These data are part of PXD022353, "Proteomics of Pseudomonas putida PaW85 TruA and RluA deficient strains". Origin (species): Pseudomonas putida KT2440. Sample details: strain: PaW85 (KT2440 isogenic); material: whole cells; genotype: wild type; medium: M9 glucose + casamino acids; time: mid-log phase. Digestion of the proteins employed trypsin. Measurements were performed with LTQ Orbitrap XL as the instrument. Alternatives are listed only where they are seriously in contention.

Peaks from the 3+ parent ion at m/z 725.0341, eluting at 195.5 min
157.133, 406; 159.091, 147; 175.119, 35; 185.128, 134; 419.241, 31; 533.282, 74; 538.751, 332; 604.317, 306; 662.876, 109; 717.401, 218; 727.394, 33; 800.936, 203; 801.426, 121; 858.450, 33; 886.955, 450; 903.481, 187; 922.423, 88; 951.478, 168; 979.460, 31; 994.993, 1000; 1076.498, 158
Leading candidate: ALSEGDFELAEHLLGRPYR - 0.90
Monoisotopic mass: 2172.0964 Da | Precursor error: -7.3 ppm | Explained intensity: 60% | Backbone bonds with an ion: 8 of 18 | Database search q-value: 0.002 | Protein: Riboflavin biosynthesis protein (ribF, Q88Q93)
Ions assigned: 157.133 a2, 175.119 y1, 185.128 b2, 662.876 y11(2+), 727.394 y12(2+), 800.936 y13(2+), 858.450 y14(2+), 886.955 y15(2+), 951.478 y16(2+), 994.993 y17(2+)